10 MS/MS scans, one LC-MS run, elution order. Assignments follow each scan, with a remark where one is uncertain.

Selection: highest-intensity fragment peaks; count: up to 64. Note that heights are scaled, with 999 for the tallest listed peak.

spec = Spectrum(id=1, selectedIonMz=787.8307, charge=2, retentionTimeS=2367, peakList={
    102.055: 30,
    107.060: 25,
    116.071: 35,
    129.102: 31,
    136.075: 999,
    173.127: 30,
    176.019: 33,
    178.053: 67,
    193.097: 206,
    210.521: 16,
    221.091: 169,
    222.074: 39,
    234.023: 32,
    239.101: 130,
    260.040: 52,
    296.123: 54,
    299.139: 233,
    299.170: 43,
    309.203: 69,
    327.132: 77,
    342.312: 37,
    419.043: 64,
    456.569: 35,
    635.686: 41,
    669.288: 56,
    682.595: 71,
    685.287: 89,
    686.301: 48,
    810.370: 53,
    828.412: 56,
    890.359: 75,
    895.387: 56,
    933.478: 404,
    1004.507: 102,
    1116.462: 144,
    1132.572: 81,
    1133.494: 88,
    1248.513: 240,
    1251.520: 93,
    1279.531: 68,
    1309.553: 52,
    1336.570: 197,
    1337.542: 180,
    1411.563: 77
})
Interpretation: YYDSRPGGYGYGYG
Posterior probability: 99%
Error: -0.3 ppm
Share of listed intensity explained: 55%
Ions assigned: y2 (239.101), y3 (296.123), y9 (890.359), y11 (1133.494), y12 (1248.513), y13 (1411.563), b2 (327.132), b5 (685.287), b10 (1116.462), b11 (1279.531), b12 (1336.570), y2-H2O (221.091), a2 (299.139), Y immonium (136.075)

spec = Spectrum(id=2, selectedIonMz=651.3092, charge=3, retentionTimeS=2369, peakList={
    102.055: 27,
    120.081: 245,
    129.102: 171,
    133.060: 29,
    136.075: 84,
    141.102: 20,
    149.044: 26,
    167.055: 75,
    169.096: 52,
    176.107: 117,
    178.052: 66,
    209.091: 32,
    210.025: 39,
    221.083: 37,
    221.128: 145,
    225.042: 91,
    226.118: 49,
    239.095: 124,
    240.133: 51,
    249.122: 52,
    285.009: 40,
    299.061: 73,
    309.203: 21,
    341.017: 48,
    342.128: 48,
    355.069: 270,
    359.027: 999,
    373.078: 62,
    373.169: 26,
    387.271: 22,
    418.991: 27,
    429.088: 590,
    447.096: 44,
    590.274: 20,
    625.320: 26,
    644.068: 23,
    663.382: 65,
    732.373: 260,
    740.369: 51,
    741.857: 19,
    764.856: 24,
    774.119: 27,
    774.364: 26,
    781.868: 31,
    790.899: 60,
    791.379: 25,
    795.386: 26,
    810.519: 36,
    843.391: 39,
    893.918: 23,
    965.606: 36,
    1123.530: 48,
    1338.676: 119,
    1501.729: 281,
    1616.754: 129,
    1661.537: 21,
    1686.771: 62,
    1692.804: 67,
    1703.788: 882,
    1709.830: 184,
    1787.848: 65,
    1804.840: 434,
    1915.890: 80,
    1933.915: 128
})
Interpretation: FTSDYSKYLDSRRAQD
Posterior probability: 90%
Error: -0.7 ppm
Share of listed intensity explained: 39%
Ions assigned: y6 (732.373), y9 (1123.530), y11 (1338.676), y12 (1501.729), y13 (1616.754), y14 (1703.788), y15 (1804.840), b2 (249.122), y14-NH3 (1686.771), y14-H2O++ (843.391), y15-H2O++ (893.918), a2 (221.128), F immonium (120.081), Y immonium (136.075)

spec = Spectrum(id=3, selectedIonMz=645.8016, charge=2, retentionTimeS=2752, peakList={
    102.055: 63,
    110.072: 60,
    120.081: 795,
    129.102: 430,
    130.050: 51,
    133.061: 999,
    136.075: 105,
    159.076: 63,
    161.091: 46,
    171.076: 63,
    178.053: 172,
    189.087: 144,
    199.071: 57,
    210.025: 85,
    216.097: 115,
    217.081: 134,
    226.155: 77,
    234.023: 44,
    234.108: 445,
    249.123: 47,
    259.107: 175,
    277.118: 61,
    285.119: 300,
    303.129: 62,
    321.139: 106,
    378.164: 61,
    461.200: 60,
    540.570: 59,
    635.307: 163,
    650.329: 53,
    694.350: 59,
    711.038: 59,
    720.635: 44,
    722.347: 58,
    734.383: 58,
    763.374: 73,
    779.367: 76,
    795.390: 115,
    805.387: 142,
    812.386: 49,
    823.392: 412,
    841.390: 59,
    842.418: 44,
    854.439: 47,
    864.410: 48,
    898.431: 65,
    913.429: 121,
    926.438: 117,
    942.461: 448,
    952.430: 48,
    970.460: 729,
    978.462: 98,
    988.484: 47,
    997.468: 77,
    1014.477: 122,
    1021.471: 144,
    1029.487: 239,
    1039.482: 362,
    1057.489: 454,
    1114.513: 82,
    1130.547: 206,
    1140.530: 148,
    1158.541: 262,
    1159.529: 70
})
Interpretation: (ac)-SFTTRSTFSTN
Posterior probability: 99%
Error: -0.1 ppm
Share of listed intensity explained: 70%
Ions assigned: y1 (133.061), y2 (234.108), y3 (321.139), y7 (812.386), y8 (913.429), y9 (1014.477), b1 (130.050), b2 (277.118), b3 (378.164), b5 (635.307), b6 (722.347), b7 (823.392), b8 (970.460), b9 (1057.489), b10 (1158.541), y2-H2O (216.097), y2-NH3 (217.081), y3-H2O (303.129), b2-H2O (259.107), b4-H2O (461.200), b7-H2O (805.387), b9-H2O (1039.482), b10-H2O (1140.530), a1 (102.055), a2 (249.123), a6 (694.350), a8 (942.461), a10 (1130.547), internal ST-CO (161.091), internal ST-H2O (171.076), internal ST (189.087), F immonium (120.081)

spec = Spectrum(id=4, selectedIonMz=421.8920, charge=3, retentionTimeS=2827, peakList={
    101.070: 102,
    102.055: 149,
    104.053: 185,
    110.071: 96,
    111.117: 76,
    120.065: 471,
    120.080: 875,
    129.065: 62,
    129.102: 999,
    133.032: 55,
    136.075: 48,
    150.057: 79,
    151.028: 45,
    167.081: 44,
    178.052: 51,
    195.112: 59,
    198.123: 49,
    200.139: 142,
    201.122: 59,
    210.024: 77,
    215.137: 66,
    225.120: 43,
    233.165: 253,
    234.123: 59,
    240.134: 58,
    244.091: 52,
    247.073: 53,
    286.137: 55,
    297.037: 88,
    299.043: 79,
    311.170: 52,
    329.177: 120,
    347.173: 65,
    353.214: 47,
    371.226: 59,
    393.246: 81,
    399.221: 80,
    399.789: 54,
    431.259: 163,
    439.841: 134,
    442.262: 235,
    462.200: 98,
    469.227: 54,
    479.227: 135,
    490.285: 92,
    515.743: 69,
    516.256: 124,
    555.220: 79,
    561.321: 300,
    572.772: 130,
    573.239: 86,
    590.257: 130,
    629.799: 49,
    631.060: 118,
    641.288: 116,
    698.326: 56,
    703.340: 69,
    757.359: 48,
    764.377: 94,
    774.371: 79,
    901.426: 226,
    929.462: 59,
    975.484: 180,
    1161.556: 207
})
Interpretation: SKMDQLAKELT
Posterior probability: 98%
Error: +0.1 ppm
Share of listed intensity explained: 30%
Ions assigned: y1 (120.065), y4 (490.285), y5 (561.321), b3 (347.173), b4 (462.200), b5 (590.257), b6 (703.340), b7 (774.371), b9++ (516.256), y1-H2O (102.055), y2-H2O (215.137), b2-H2O (198.123), internal AKE-H2O (311.170), internal AKE (329.177), internal KEL-H2O (353.214), internal KEL (371.226), internal LAKE (442.262), Q immonium (101.070), M immonium (104.053)

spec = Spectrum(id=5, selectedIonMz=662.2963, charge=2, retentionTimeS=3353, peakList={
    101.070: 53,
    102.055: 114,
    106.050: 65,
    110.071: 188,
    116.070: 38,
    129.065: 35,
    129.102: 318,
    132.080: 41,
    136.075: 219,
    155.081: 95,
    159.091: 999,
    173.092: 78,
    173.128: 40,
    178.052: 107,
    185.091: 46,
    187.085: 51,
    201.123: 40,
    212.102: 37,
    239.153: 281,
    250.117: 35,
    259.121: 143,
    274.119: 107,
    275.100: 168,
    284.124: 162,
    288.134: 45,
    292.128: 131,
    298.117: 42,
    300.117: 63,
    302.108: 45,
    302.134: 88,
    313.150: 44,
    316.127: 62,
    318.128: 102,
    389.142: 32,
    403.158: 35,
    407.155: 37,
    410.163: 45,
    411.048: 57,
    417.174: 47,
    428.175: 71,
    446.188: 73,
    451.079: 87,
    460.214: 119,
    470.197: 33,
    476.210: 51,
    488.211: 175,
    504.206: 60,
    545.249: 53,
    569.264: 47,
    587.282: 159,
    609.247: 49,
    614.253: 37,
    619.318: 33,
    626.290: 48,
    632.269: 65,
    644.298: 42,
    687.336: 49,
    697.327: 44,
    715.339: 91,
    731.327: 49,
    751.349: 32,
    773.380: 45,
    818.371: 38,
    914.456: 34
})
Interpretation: ATEWVGATTDWS
Posterior probability: 99%
Error: +0.1 ppm
Share of listed intensity explained: 55%
Ions assigned: y1 (106.050), y2 (292.128), y3 (407.155), y5 (609.247), b2 (173.092), b3 (302.134), b4 (488.211), b5 (587.282), b6 (644.298), b7 (715.339), y2-H2O (274.119), y3-H2O (389.142), y8-H2O (818.371), b2-H2O (155.081), b3-H2O (284.124), b4-H2O (470.197), b6-H2O (626.290), b7-H2O (697.327), a4 (460.214), internal GA-CO (101.070), internal GA (129.065), internal EW-CO (288.134), internal EW-H2O (298.117), internal TTD-H2O (300.117), internal EW (316.127), internal TTD (318.128), internal TDW (403.158), internal TEW (417.174), internal TTDW (504.206), E immonium (102.055), W immonium (159.091)

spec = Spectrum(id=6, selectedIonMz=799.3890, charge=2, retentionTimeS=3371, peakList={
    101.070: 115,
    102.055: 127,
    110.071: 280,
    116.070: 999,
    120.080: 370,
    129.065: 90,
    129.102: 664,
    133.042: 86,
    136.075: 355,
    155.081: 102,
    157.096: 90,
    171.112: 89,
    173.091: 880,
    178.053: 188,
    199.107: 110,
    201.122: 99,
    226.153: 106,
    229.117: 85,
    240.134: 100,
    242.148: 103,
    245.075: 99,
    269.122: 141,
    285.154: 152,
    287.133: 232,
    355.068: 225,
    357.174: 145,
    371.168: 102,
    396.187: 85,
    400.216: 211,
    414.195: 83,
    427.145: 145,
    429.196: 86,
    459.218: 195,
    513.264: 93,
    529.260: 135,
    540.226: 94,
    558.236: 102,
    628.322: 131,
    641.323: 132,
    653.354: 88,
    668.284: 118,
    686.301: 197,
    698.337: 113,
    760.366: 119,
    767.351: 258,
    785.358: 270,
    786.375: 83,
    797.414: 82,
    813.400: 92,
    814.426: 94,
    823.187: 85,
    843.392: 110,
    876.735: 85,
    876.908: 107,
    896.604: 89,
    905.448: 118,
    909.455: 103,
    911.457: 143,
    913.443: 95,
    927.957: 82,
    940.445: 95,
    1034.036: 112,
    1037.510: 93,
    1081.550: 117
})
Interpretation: EAEDLQVGQVELGGGP
Posterior probability: 99%
Error: +0.2 ppm
Share of listed intensity explained: 46%
Ions assigned: y1 (116.070), y2 (173.091), y4 (287.133), y5 (400.216), y6 (529.260), y7 (628.322), y9 (813.400), b5 (558.236), b6 (686.301), b7 (785.358), y2-H2O (155.081), y4-H2O (269.122), b4-H2O (427.145), b5-H2O (540.226), b6-H2O (668.284), b7-H2O (767.351), a1 (102.055), internal QVG (285.154), internal DLQ (357.174), internal GQVE (414.195), internal AEDL (429.196), Q immonium (101.070)

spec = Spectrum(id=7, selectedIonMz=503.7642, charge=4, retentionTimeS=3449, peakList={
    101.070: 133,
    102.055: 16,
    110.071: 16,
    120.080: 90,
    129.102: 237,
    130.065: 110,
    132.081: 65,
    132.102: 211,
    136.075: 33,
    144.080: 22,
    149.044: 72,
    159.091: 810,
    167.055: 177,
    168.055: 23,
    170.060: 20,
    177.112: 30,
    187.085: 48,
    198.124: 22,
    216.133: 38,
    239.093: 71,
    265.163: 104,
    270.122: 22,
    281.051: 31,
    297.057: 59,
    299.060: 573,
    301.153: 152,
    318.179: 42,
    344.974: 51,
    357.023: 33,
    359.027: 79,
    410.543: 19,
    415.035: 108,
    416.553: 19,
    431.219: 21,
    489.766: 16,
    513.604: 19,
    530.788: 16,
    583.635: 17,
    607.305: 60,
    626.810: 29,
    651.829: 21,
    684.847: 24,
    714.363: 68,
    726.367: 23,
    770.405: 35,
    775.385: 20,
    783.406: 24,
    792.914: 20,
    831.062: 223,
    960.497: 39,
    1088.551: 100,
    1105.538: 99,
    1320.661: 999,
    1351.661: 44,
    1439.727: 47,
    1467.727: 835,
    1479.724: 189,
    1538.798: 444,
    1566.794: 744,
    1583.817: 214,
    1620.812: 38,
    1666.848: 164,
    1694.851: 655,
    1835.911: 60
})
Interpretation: SKYLDSRRAQDFVQWL
Posterior probability: 90%
Error: +0.1 ppm
Share of listed intensity explained: 61%
Ions assigned: y1 (132.102), y2 (318.179), b2 (216.133), b5 (607.305), b11 (1320.661), b12 (1467.727), b13 (1566.794), b14 (1694.851), b2-H2O (198.124), b11-H2O++ (651.829), b13-NH3++ (775.385), a12 (1439.727), a13 (1538.798), a14 (1666.848), Q immonium (101.070), F immonium (120.080), Y immonium (136.075), W immonium (159.091)

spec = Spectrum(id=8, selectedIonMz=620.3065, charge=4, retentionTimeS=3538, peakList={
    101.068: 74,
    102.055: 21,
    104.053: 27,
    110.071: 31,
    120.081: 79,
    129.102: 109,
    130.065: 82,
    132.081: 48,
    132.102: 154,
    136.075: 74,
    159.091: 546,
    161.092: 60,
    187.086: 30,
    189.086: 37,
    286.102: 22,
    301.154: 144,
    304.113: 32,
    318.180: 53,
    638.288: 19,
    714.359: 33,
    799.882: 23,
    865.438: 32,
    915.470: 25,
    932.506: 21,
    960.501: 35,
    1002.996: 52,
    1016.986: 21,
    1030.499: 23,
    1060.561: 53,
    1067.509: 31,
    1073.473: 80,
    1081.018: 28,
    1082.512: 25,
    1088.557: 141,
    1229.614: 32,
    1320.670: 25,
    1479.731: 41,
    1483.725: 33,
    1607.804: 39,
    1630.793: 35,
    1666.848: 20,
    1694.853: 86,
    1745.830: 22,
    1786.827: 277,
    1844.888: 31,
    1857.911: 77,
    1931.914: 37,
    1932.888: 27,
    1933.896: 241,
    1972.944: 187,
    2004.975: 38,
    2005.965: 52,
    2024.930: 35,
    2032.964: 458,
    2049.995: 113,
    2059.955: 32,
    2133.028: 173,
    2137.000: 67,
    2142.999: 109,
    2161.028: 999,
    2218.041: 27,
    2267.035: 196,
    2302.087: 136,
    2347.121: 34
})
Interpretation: TSDYSKYLDSRRAQDFVQWL
Posterior probability: 90%
Error: -0.3 ppm
Share of listed intensity explained: 60%
Ions assigned: y1 (132.102), y2 (318.180), b2 (189.086), b3 (304.113), b9 (1073.473), b15 (1786.827), b16 (1933.896), b17 (2032.964), b17++ (1016.986), b18 (2161.028), b18++ (1081.018), b19 (2347.121), b3-H2O (286.102), b18-H2O (2142.999), a2 (161.092), a17 (2004.975), a18 (2133.028), F immonium (120.081), Y immonium (136.075), W immonium (159.091), a17 iso1 (2005.965)

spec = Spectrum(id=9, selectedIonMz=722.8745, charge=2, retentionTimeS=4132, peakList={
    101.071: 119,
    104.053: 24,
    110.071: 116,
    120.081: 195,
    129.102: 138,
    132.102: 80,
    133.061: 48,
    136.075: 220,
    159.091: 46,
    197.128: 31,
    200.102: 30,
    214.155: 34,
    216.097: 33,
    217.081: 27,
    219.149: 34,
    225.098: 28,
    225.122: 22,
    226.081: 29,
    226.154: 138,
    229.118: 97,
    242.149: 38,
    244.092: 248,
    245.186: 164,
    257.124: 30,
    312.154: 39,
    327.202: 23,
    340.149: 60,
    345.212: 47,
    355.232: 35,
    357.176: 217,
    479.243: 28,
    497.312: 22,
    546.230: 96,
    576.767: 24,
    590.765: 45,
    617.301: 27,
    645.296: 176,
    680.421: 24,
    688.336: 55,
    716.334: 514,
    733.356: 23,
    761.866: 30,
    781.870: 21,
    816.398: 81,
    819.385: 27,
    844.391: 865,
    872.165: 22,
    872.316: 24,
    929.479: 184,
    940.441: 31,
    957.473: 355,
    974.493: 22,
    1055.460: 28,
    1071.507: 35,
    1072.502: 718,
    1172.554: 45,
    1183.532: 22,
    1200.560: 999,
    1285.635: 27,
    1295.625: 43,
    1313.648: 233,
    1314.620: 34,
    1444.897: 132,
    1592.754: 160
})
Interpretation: (pyro)-QYDRVAQLDQLL
Posterior probability: 99%
Error: -0.9 ppm
Share of listed intensity explained: 76%
Ions assigned: y1 (132.102), y2 (245.186), b4 (546.230), b5 (645.296), b6 (716.334), b7 (844.391), b8 (957.473), b8++ (479.243), b9 (1072.502), b10 (1200.560), b11 (1313.648), y3-H2O (355.232), b8-NH3 (940.441), b10-NH3 (1183.532), b11-H2O (1295.625), a5 (617.301), a6 (688.336), a7 (816.398), a8 (929.479), internal AQ (200.102), internal QL-CO (214.155), internal DQ-CO (216.097), internal LD (229.118), internal QL (242.149), internal DQ (244.092), internal QLD (357.176), Q immonium (101.071), Y immonium (136.075)

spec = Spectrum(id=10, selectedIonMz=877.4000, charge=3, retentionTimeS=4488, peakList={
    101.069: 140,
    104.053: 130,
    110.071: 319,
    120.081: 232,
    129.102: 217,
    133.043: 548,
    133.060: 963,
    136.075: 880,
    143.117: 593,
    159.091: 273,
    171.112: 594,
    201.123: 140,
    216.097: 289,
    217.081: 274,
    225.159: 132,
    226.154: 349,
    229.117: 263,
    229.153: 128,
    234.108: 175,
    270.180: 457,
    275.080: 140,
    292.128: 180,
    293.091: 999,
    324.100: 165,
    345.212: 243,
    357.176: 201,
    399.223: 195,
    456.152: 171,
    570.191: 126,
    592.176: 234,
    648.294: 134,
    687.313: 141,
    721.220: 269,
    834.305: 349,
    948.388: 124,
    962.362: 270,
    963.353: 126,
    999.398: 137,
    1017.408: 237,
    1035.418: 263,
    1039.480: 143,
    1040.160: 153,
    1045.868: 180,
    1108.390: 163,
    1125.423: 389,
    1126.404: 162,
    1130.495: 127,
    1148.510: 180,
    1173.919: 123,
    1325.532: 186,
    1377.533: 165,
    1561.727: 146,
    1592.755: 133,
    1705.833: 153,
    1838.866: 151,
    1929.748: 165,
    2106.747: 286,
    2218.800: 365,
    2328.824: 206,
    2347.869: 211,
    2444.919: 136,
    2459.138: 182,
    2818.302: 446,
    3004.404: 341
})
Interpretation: unidentified

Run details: Species in the dataset: Homo sapiens and Mus musculus. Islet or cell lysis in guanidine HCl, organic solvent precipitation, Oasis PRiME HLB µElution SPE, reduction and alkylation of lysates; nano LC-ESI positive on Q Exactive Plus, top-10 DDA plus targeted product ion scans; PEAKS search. The peptides went into the measurement without being digested by a protease.